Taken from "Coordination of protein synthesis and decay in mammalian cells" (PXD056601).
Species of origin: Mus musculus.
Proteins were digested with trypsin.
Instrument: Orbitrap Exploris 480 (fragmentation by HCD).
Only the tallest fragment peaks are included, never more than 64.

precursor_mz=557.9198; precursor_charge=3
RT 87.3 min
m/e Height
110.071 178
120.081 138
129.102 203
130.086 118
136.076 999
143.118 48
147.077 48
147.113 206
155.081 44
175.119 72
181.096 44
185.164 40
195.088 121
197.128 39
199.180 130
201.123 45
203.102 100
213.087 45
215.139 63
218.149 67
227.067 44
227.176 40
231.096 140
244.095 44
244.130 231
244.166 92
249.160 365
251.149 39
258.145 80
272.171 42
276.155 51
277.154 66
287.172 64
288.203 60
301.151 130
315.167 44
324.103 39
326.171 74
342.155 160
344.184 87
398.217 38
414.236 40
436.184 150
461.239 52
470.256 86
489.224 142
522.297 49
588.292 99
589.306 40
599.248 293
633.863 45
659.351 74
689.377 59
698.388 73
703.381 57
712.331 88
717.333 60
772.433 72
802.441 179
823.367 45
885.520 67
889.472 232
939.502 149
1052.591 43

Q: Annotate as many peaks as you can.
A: 147.113 = y1 +K | 276.155 = y2 +E | 436.184 = y3 +C[+57.0215] | 599.248 = y4 +Y | 712.331 = y5 +I | 195.088 = b2 +GH | 342.155 = b3 +F | 489.224 = b4 +F | 588.292 = b5 +V | 717.333 = b6 +E | 129.102 = y1-H2O | 130.086 = y1-NH3 | 258.145 = y2-H2O | 823.367 = y6-NH3 | 244.095 = internal-DQ | 249.160 = internal-IY-CO | 277.154 = internal-IY | 324.103 = internal-YC[+57.0215] | 110.071 = imm H | 120.081 = imm F | 136.076 = imm Y

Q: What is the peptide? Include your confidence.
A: GHFFVEDQIYC[+57.0215]EK (very high, 99%)

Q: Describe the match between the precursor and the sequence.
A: By calculation the m/z is 557.9206, which means an error of -1.4 ppm.

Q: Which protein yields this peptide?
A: PDZ and LIM domain protein 1 (Pdlim1, O70400), residues 295 to 307.

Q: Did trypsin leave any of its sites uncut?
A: No.

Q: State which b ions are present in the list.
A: b2, b3, b4, b5 and b6.